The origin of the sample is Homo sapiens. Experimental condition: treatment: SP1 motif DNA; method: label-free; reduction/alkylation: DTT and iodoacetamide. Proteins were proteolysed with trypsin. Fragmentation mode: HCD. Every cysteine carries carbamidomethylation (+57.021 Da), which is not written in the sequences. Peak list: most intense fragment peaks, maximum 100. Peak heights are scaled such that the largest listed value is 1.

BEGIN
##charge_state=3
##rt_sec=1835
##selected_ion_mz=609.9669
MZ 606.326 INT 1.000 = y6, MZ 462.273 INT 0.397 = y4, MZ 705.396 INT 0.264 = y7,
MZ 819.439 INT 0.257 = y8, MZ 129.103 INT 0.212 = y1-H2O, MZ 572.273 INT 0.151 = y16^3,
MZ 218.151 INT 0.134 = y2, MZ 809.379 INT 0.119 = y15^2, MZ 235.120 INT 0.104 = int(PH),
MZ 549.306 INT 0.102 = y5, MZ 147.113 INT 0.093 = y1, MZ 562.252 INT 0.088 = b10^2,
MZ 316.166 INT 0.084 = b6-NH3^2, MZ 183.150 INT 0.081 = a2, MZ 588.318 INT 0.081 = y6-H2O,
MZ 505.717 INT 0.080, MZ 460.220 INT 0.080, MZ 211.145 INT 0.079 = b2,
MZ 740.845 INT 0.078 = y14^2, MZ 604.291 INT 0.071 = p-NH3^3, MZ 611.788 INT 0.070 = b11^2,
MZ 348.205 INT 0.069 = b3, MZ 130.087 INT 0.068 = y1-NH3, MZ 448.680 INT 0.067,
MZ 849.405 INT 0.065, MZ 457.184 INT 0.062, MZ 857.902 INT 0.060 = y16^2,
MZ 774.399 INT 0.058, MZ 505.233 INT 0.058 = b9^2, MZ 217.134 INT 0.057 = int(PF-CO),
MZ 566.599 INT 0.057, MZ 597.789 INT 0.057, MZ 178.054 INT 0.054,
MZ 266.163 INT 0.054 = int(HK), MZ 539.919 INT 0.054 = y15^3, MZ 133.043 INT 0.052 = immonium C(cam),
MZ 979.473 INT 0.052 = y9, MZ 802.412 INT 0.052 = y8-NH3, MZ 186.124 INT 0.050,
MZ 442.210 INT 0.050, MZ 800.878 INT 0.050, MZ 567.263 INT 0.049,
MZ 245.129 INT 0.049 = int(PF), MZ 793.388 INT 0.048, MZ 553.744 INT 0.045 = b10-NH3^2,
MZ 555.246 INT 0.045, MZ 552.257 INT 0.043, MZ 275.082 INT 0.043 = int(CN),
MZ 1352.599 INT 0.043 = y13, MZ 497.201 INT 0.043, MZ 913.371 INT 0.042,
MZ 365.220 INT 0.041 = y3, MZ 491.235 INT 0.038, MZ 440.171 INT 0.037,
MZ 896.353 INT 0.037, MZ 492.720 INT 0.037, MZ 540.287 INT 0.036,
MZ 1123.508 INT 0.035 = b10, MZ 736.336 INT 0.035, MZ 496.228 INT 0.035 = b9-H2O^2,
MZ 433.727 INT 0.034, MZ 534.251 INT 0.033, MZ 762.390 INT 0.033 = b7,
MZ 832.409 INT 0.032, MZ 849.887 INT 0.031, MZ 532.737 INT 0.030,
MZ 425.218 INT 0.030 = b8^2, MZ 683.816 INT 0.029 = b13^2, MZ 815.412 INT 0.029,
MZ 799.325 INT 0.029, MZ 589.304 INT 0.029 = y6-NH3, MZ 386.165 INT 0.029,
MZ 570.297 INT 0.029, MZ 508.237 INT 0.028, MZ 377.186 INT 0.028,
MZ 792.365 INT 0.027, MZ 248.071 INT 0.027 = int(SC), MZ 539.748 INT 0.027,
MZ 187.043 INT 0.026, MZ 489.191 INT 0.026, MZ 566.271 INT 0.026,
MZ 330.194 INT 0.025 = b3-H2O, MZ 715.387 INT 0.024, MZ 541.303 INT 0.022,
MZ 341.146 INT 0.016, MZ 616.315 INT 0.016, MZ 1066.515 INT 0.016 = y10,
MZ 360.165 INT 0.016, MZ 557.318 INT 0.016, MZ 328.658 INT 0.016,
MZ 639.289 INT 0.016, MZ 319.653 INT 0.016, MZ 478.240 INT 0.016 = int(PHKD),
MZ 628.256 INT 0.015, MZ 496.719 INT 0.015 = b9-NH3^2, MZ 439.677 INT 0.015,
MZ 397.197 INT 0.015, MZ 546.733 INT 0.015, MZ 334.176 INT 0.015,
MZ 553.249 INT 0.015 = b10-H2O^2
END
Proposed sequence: LPHKDGNSCNVGSPFAK (confident)
Theoretical neutral mass: 1826.8734 Da
Bonds covered: 14 of 16
Protein: DNA polymerase subunit gamma-1 (POLG, P54098)
Protein positions: 752-768
Species: Homo sapiens
Precursor neutral mass: 1826.879 Da